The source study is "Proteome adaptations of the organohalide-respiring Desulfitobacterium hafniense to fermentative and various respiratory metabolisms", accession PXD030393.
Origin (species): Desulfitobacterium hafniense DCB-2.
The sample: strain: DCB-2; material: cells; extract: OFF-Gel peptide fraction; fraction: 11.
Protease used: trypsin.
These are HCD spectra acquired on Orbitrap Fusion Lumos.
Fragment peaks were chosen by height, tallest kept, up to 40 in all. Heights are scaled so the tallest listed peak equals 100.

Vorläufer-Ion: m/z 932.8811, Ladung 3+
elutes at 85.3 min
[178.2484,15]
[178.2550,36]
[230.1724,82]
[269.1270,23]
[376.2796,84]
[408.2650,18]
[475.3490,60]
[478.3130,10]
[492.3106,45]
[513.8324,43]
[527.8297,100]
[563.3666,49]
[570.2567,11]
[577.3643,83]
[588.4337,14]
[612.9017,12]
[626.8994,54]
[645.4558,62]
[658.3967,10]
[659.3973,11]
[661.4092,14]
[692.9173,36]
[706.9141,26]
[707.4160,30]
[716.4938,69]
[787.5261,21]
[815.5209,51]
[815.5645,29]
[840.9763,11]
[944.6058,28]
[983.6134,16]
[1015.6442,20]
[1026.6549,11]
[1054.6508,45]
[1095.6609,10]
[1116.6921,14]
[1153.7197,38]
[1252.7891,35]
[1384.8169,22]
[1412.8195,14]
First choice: (tmt)-GNGK(tmt)PAAVVC(cam)PGNTAEVAGIVK(tmt) (very strong)
Modifications: a TMT 6/10/11-plex tag on the N-terminus, a TMT 6/10/11-plex tag on K4, carbamidomethylation on C10 and a TMT 6/10/11-plex tag on K22; Molecular formula: C114[13C]12H213N30[15N]3O35S; Backbone bonds with an ion: 15 of 21; Source protein: D-lactate dehydrogenase (cytochrome) (Dhaf_0707, B8FVY5); Organism: Desulfitobacterium hafniense; Order not shown by the fragments: G1-K4, P5-A6, P11-N13
Peak identities:
[178.2484,15] [unassigned]
[178.2550,36] [unassigned]
[230.1724,82] [whole tag]
[269.1270,23] [PGN internal]
[376.2796,84] [y1+]
[408.2650,18] [b4++]
[475.3490,60] [y2+]
[478.3130,10] [unassigned]
[492.3106,45] [b6++]
[513.8324,43] [unassigned]
[527.8297,100] [b7++]
[563.3666,49] [unassigned]
[570.2567,11] [PGNTAE internal]
[577.3643,83] [b8++]
[588.4337,14] [y3+]
[612.9017,12] [unassigned]
[626.8994,54] [b9++]
[645.4558,62] [y4+]
[658.3967,10] [unassigned]
[659.3973,11] [unassigned]
[661.4092,14] [unassigned]
[692.9173,36] [y12++]
[706.9141,26] [b10++]
[707.4160,30] [b10++ M+1]
[716.4938,69] [y5+]
[787.5261,21] [a4+]
[815.5209,51] [b4+]
[815.5645,29] [y6+]
[840.9763,11] [b13++]
[944.6058,28] [y7+]
[983.6134,16] [b6+]
[1015.6442,20] [y8+]
[1026.6549,11] [a7+]
[1054.6508,45] [b7+]
[1095.6609,10] [unassigned]
[1116.6921,14] [y9+]
[1153.7197,38] [b8+]
[1252.7891,35] [b9+]
[1384.8169,22] [y12+]
[1412.8195,14] [b10+]